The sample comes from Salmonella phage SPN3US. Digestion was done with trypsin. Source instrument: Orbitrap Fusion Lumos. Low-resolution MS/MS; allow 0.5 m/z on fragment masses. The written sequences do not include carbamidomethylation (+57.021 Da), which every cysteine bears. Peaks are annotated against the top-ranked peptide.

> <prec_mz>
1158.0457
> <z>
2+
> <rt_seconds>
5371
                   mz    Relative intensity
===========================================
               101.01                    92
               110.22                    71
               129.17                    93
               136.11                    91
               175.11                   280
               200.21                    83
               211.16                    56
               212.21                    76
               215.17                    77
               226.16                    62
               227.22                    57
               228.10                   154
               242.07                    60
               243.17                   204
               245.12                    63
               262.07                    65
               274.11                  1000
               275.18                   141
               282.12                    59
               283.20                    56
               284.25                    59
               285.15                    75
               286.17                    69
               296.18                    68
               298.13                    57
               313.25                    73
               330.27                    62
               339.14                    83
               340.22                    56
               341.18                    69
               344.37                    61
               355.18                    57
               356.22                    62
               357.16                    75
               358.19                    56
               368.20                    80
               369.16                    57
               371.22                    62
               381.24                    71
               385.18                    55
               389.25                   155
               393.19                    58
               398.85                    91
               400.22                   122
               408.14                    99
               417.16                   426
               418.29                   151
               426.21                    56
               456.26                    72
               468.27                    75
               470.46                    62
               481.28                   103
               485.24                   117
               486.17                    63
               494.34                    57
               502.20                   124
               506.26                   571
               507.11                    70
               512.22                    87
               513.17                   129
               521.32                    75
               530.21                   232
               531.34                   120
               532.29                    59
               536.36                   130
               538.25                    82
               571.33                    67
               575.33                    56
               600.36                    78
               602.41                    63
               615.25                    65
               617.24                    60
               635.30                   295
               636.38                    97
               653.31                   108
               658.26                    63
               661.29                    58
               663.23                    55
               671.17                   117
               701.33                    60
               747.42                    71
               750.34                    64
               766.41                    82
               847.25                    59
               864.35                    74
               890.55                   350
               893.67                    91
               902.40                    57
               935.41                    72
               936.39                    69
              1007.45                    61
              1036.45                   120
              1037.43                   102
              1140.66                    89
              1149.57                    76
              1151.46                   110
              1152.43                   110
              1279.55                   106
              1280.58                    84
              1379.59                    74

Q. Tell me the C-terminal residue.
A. Arginine, written R.

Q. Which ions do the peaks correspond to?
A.
* 274.11 = y2
* 389.25 = y3
* 536.36 = y4
* 635.30 = y5
* 750.34 = y6
* 864.35 = y7
* 935.41 = y8
* 1151.46 = y10
* 893.67 = y15^2
* 417.16 = b4
* 530.21 = b5
* 890.55 = b16^2
* 371.22 = y3-H2O
* 617.24 = y5-H2O
* 285.15 = b3-H2O
* 400.22 = b4-NH3
* 512.22 = b5-H2O
* 513.17 = b5-NH3
* 502.20 = a5
* 175.11 = y1 or b2
* 1036.45 = b9 or y9
* 1279.55 = y11 or b11
* 136.11 = Imm-Y
* 418.29 = b4 iso1
* 636.38 = y5 iso1

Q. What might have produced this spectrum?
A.
1. SSQNIYDEVKDTANDVFDVR (99%)